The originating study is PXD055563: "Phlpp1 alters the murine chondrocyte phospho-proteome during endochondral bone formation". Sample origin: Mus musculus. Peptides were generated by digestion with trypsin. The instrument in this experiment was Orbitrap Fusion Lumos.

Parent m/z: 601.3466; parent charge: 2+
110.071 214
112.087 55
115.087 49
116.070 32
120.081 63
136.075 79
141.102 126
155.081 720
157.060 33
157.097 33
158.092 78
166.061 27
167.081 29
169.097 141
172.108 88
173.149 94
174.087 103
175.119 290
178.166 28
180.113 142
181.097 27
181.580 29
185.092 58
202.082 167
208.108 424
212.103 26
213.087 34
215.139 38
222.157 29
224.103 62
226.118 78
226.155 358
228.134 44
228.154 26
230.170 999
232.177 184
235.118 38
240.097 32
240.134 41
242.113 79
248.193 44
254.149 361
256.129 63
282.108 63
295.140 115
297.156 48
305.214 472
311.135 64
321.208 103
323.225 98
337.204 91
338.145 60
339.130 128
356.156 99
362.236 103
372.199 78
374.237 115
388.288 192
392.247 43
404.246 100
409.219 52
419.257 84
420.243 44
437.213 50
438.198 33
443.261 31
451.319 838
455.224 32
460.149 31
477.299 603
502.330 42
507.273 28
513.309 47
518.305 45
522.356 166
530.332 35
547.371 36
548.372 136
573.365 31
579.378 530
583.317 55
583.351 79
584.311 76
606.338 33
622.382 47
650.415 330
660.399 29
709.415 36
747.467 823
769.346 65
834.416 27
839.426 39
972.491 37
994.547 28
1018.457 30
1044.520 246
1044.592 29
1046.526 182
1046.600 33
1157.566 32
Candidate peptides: {"NSPGVPAGAK(tmtpro)": "99%"}
Modifications: a TMTpro tag on K10
Molecular formula: C46[13C]7H89N13[15N]2O16
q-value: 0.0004
Taxon: Mus musculus
Order not fixed by the main ion series: N1-S2, P3-G4
Peak labels: y1 (451.319), y5 (747.467), y3 (579.378), tag ion (305.214), int(PGV) (254.149), y4 (650.415), b2 (202.082), y2 (522.356), b4-17 (339.130), y5^2 (374.237), a2 (174.087), b4 (356.156), int(SPG) (242.113), int(PAG) (226.118), b3-17 (282.108), int(SPG-18) (224.103), b4-18 (338.145), b5-18 (437.213), int(PAGA) (297.156), b5-17 (438.198), b5 (455.224)